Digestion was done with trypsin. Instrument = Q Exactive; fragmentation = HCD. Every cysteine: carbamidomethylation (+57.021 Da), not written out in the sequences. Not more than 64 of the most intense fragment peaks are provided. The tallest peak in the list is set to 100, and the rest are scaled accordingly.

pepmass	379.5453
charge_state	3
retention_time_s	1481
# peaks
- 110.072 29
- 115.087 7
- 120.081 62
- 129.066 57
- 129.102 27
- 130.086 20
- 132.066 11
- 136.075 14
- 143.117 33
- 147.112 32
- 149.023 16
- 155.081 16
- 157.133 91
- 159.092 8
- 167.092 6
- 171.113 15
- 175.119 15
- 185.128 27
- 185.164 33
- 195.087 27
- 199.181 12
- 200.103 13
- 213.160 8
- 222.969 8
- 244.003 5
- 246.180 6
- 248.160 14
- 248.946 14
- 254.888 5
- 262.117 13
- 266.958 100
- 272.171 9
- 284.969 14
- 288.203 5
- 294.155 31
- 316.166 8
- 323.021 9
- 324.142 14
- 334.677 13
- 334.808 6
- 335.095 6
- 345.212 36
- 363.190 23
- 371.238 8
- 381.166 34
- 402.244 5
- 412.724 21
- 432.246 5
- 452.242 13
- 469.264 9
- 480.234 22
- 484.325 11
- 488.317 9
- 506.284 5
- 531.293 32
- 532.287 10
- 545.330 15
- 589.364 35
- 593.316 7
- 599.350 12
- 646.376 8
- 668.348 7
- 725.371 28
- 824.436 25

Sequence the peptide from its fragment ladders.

The precursor m/z of 379.5453 at charge 3+ translates to a neutral mass of 1135.614 Da.

y series from the C-terminal end, starting value H2O + H+ (19.018):
y1 147.112: +128.094 = K
y2 248.160: +101.048 = T
y3 345.212: +97.052 = P
y4 531.293: +186.081 = W
y5 668.348: +137.055 = H
y6 725.371: +57.023 = G
y7 824.436: +99.065 = V
Intact peptide (MH+) less the final y ion: 312.19 = perhaps R + R

Take a proton (1.007) as the start and read the b series from the N-terminus:
b 129.066: +128.059 = maybe Q, or A + G; order not shown
b 200.103: +71.037 = A

The complement of y 824.436 lies 113.09 from b 200.103: L/I

From these steps alone: {128.059}ALVGHWPTK. L is written for L/I.

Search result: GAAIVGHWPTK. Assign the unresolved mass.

The gap of 128.059 is GA, calculated 128.059.
Total: 1135.614 Da calculated, 1135.614 Da from the precursor.

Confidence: near certain, 99%
Explained peaks:
- imm(H), 110.07
- b2+, 129.07
- y1-H2O+, 129.10
- y1-NH3+, 130.09
- y1+, 147.11
- imm(W), 159.09
- b3+, 200.10
- y2+, 248.16
- internal VGH, 294.16
- y5++, 334.68
- y3+, 345.21
- y6++, 363.19
- internal GHW, 381.17
- y7++, 412.72
- y8++, 469.26
- internal VGHW, 480.23
- y4+, 531.29
- y5+, 668.35
- y6+, 725.37
- y7+, 824.44